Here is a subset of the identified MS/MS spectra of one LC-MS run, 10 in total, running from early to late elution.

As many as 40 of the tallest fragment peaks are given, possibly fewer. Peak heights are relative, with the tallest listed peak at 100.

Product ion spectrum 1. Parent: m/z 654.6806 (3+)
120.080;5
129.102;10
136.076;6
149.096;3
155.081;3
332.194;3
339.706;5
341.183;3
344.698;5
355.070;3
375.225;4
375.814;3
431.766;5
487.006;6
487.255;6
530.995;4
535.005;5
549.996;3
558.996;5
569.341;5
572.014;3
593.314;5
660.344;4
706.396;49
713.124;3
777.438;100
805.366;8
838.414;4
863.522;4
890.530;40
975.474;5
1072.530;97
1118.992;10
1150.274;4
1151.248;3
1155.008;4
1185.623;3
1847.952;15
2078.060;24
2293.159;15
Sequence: RTPLTHALPGLSEQEGQK
Probability: 0.90
Fragment assignments:
* 129.102 = y1-H2O
* 155.081 = internal PG
* 332.194 = y3
* 344.698 = b6-H2O++
* 569.341 = b5
* 593.314 = y11++
* 706.396 = b6
* 777.438 = b7
* 805.366 = y7
* 890.530 = b8
* 975.474 = y9
* 1072.530 = y10
* 1185.623 = y11

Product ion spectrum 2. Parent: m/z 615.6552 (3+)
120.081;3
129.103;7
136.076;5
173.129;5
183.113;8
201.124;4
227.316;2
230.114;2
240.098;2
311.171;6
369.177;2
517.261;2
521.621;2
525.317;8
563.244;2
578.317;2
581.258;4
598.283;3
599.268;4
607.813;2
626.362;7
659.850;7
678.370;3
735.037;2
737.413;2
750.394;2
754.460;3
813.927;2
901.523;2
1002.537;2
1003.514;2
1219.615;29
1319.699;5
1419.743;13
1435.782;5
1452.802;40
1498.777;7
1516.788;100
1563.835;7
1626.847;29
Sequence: VTQPTVGM[Oxidation]NFKTPRGPV
Probability: 0.99
Fragment assignments:
* 120.081 = immonium F
* 173.129 = a2
* 183.113 = b2-H2O
* 201.124 = b2
* 230.114 = internal TQ
* 311.171 = b3-H2O
* 525.317 = y5
* 626.362 = b6
* 659.850 = y12++
* 750.394 = y14-NH3++
* 754.460 = y7
* 813.927 = y15-H2O++
* 901.523 = y8
* 1219.615 = b11
* 1419.743 = y13
* 1452.802 = y14-CH4SO
* 1498.777 = y14-H2O
* 1516.788 = y14
* 1626.847 = y15-H2O

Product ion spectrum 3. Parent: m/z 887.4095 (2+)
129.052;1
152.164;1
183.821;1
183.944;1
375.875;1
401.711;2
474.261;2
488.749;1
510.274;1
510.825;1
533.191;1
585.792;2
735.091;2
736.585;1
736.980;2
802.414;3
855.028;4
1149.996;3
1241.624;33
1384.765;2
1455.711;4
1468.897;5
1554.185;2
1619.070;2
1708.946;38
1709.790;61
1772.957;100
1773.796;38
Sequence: [Acetyl]-M[Oxidation]EVDAPGVDGRDGLRE
Probability: 0.90
Fragment assignments:
* 474.261 = y4
* 533.191 = b4
* 585.792 = y11++
* 802.414 = y7
* 1241.624 = y12
* 1455.711 = y14
* 1773.796 = precursor

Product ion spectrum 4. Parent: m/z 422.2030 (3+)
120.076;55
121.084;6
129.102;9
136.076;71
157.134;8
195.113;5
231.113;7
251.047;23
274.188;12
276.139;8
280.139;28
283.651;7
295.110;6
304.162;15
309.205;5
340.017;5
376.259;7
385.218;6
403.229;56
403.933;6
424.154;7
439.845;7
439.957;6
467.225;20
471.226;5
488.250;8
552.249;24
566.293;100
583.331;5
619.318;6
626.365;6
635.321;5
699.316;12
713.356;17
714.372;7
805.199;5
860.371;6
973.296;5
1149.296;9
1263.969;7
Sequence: KM[Oxidation]FEFYERV
Probability: 0.99
Fragment assignments:
* 136.076 = immonium Y
* 274.188 = y2
* 276.139 = b2
* 283.651 = y4++
* 295.110 = internal M[Oxidation]F
* 385.218 = y3-H2O
* 403.229 = y3
* 424.154 = internal M[Oxidation]FE
* 488.250 = b4-CH4SO
* 552.249 = b4
* 566.293 = y4
* 635.321 = b5-CH4SO
* 699.316 = b5
* 713.356 = y5

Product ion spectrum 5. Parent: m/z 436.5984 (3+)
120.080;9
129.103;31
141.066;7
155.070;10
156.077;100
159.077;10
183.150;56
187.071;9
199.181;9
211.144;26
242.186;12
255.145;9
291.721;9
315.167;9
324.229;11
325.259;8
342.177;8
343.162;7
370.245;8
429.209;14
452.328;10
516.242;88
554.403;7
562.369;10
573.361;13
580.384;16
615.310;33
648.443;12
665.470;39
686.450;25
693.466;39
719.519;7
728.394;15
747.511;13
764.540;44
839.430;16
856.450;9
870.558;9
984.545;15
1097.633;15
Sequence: PILKQLVSSSVH
Probability: 0.99
Fragment assignments:
* 156.077 = y1
* 183.150 = a2
* 211.144 = b2
* 242.186 = internal LK
* 255.145 = y2
* 324.229 = b3
* 342.177 = y3
* 370.245 = internal LKQ
* 429.209 = y4
* 452.328 = b4
* 516.242 = y5
* 562.369 = b5-H2O
* 580.384 = b5
* 615.310 = y6
* 665.470 = a6
* 693.466 = b6
* 728.394 = y7
* 839.430 = y8-NH3
* 856.450 = y8
* 984.545 = y9
* 1097.633 = y10

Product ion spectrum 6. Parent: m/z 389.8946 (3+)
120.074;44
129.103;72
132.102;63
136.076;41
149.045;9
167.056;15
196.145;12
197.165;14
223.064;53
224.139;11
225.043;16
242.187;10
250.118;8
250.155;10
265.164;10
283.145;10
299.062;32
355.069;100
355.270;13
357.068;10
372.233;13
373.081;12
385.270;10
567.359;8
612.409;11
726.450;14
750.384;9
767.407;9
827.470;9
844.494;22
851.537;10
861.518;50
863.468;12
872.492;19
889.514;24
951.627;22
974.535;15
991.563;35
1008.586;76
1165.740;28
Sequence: KLIEKNYFL
Probability: 0.99
Fragment assignments:
* 132.102 = y1
* 136.076 = immonium Y
* 242.187 = b2
* 355.270 = b3
* 612.409 = b5
* 726.450 = b6
* 861.518 = a7
* 872.492 = b7-NH3
* 889.514 = b7

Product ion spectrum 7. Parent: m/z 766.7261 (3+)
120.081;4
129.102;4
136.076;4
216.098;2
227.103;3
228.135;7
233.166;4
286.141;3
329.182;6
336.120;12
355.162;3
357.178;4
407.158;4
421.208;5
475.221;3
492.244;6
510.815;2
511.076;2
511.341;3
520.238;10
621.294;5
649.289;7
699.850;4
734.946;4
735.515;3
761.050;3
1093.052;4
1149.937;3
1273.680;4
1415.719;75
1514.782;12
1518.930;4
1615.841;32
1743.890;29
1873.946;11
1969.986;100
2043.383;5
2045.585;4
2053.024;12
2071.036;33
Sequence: INTPEQTVPYGLSNYRGSFR-[Amidated]
Probability: 0.90
Fragment assignments:
* 120.081 = immonium F
* 136.076 = immonium Y
* 216.098 = internal NT
* 227.103 = internal PE
* 228.135 = b2
* 329.182 = b3
* 355.162 = internal PEQ
* 421.208 = internal YGLS
* 699.850 = y12-NH3++
* 761.050 = precursor-NH3+++
* 1093.052 = y19++
* 1415.719 = y12
* 1514.782 = y13
* 1615.841 = y14
* 1743.890 = y15
* 1969.986 = y17
* 2053.024 = y18-H2O
* 2071.036 = y18

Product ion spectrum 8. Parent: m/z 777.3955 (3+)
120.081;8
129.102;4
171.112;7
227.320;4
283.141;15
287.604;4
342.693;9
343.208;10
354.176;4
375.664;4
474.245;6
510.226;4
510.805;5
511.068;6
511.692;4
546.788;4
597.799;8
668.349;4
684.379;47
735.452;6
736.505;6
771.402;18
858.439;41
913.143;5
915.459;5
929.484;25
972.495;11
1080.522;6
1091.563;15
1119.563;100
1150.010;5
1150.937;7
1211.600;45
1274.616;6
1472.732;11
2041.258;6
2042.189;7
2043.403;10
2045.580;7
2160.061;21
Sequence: VASGPFREAGFPGQASSPLGRANG
Probability: 0.90
Fragment assignments:
* 120.081 = immonium F
* 171.112 = b2
* 283.141 = internal PGQ
* 342.693 = y7++
* 354.176 = internal PGQA
* 474.245 = y5
* 597.799 = y13-NH3++
* 684.379 = y7
* 771.402 = y8
* 858.439 = y9
* 915.459 = b9
* 929.484 = y10
* 972.495 = b10
* 1080.522 = y22++
* 1091.563 = a11
* 1119.563 = b11
* 1211.600 = y13
* 1472.732 = b15
* 2160.061 = y22

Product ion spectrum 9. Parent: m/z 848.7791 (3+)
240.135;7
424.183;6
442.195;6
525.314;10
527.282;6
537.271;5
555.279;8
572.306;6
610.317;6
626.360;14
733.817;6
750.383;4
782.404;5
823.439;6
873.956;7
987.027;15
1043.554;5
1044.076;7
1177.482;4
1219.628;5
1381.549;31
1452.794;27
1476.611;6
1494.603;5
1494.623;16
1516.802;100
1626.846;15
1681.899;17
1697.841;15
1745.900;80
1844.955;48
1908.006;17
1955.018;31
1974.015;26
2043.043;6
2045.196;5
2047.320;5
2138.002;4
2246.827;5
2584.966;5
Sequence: GSLSNLQVTQPTVGM[Oxidation]NFKTPRGPV
Probability: 0.90
Fragment assignments:
* 240.135 = b3-H2O
* 442.195 = b5-NH3
* 525.314 = y5
* 555.279 = b6-NH3
* 572.306 = b6
* 610.317 = y11++
* 626.360 = y6
* 750.383 = y14-NH3++
* 782.404 = b8-NH3
* 987.027 = y18++
* 1043.554 = y19++
* 1219.628 = y11
* 1452.794 = y14-CH4SO
* 1516.802 = y14
* 1626.846 = y15-H2O
* 1681.899 = y16-CH4SO
* 1745.900 = y16
* 1844.955 = y17
* 1955.018 = y18-H2O

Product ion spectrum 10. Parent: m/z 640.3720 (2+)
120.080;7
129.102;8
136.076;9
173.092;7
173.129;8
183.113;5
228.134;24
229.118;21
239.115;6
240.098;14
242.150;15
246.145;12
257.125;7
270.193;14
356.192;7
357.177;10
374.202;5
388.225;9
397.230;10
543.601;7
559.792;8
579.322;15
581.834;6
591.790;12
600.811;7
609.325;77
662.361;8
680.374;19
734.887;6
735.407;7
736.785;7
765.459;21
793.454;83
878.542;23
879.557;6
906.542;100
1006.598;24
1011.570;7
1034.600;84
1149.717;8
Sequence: RLPPDTLLQQV
Probability: 0.99
Fragment assignments:
* 228.134 = y2-H2O
* 229.118 = y2-NH3
* 242.150 = internal LQ
* 246.145 = y2
* 257.125 = internal QQ
* 270.193 = b2
* 356.192 = y3-H2O
* 357.177 = y3-NH3
* 374.202 = y3
* 388.225 = b7-H2O++
* 397.230 = b7++
* 579.322 = b5
* 581.834 = b10++
* 662.361 = b6-H2O
* 680.374 = b6
* 765.459 = a7
* 793.454 = b7
* 878.542 = a8
* 906.542 = b8
* 1006.598 = a9
* 1034.600 = b9

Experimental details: This sample is of Homo sapiens origin. Sample details: strain: SU-DIPG35; material: cultured cells; health: diffuse intrinsic pontine glioma; medium: tumor stem medium; extract: HLA-A2 peptide pull-down (BB7.2); method: Q Exactive Plus, nanoLC-MS/MS DDA. No protease was used to prepare these peptides.